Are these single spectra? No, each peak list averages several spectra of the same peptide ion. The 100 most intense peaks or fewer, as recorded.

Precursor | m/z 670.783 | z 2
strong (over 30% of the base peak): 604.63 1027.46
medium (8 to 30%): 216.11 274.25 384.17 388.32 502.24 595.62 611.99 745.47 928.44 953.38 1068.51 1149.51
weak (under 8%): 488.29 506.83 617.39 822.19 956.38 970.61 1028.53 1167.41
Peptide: TNVS[+79.9663]NENNNVR
Match probability: 98%
Mods: phosphorylation on S4
Theoretical neutral mass: 1339.5518 Da
Backbone bonds with an ion: 5 of 10
Order not shown by the fragments: T1-N2, V3-N5, E6-N7, V10-R11
Marked peaks: y2 (274.25) | y3 (388.32) | y4 (502.24) | y6 (745.47) | b2 (216.11) | b8 (953.38) | y8-H3PO4 (928.44) | y9-H3PO4 (1027.46) | b4-H3PO4 (384.17) | b7-NH3 (822.19) | b10-H3PO4 (1068.51) | b10-NH3 (1149.51) | y9-H3PO4 13C (1028.53)

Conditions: Source species: Plasmodium falciparum. Method used for fragmentation: CID. Fragment masses are of low resolution, good to about 0.5 m/z.